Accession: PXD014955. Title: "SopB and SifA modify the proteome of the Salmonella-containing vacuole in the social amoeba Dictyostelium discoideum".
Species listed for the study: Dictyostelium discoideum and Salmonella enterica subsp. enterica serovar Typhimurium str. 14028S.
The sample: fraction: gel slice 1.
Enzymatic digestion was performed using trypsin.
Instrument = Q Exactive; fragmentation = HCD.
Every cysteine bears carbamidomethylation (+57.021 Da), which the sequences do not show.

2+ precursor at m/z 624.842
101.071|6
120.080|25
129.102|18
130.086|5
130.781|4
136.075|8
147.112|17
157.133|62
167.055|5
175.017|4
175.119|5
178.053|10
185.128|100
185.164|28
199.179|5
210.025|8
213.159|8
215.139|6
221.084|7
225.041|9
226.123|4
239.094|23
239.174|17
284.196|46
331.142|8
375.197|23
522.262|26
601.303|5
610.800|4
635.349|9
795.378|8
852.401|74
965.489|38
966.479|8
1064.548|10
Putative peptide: ALVIGCLFNNK [99%]
Formula: C56H93N15O15S
Intensity explained: 78%
Bonds covered: 8 of 10
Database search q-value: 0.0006
Neutral mass: 1247.669 Da
Annotated peaks:
120.08	F immonium
129.10	y(1)-H2O
130.09	y(1)-NH3
147.11	y(1)
157.13	a(2)
185.13	b(2)
185.16	internal-LV-CO
213.16	internal-LV
284.20	b(3)
331.14	internal-IGC
375.20	y(3)
522.26	y(4)
635.35	y(5)
795.38	y(6)
852.40	y(7)
965.49	y(8)
1064.55	y(9)